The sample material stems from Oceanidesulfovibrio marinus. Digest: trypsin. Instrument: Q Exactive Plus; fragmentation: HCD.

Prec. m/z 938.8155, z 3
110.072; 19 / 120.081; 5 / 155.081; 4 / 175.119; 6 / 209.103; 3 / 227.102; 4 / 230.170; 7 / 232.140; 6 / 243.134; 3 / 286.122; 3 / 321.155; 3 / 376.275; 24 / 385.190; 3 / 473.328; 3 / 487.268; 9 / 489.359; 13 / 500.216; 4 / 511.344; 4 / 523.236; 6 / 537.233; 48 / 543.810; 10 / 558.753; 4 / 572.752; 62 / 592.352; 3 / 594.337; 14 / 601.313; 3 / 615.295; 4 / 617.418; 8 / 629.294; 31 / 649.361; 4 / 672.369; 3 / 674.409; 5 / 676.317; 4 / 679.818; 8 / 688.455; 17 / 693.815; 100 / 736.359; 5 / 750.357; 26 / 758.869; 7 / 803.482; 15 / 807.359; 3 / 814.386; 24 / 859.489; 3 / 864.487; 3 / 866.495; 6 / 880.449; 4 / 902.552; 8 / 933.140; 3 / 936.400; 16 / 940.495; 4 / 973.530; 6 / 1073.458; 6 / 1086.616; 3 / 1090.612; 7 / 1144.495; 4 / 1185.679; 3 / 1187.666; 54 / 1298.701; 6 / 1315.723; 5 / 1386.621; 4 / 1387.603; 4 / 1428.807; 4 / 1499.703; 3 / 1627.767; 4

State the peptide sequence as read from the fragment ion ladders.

From precursor m/z 938.8155 and charge 3+, the neutral mass comes to 2813.425 Da.

Take water plus a proton (19.018) as the start and read the y series from the C-terminus:
y1 376.275: +357.257 = K(+229.16)
y2 489.359: +113.084 = L/I
y3 617.418: +128.059 = Q
y4 688.455: +71.037 = A
y5 803.482: +115.027 = D
y6 902.552: +99.070 = V
y8 1090.612: +188.060 = maybe G + M, or S + T; order not shown
y9 1187.666: +97.054 = P
y10 1315.723: +128.057 = Q
y11 1428.807: +113.084 = L/I
What remains between the final y ion and the whole peptide (MH+)? 1385.62 = a gap, left open

b series, reading in from the N-terminus, initial value a proton (1.007):
b? 676.317: +675.310 = a gap, left open
b? 807.359: +131.042 = M
b? 936.400: +129.041 = E
b? 1073.458: +137.058 = H
b? 1144.495: +71.037 = A
b? 1386.621: +242.126 = maybe E + L/I; order not shown
b? 1499.703: +113.082 = L/I
b? 1627.767: +128.064 = Q

These singly charged ions give only part of the sequence: [675.310 Da]MEHA[242.126 Da]LQP[188.060 Da]VDAQLK[+229.1629]. L = Leu or Ile.

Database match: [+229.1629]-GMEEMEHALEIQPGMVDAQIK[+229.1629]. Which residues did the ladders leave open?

Gap 675.310 -> [+229.1629]-GMEE (675.310)
Gap 242.126 -> LE (242.127)
Gap 188.060 -> GM (188.062)
Total: 2813.417 Da calculated, 2813.425 Da from the precursor.

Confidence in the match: 99%
Assignments: {"immonium H": 110.072, "PG internal": 155.081, "HA internal": 209.103, "tag ion": 230.170, "LE internal": 243.134, "PGM internal": 286.122, "y1": 376.275, "PGMV internal": 385.190, "y2": 489.359, "PGMVD internal": 500.216, "b7²⁺": 537.233, "b8²⁺": 572.752, "y9²⁺": 594.337, "y3": 617.418, "b9²⁺": 629.294, "y10-H2O²⁺": 649.361, "b4": 676.317, "y4": 688.455, "b10²⁺": 693.815, "b11²⁺": 750.357, "y5": 803.482, "b5": 807.359, "b12²⁺": 814.386, "y6": 902.552, "prec-NH3³⁺": 933.140, "b6": 936.400, "b7": 1073.458, "y8": 1090.612, "b8": 1144.495, "y9": 1187.666, "y10-NH3": 1298.701, "y10": 1315.723, "b10": 1386.621, "y11": 1428.807, "b11": 1499.703, "b12": 1627.767}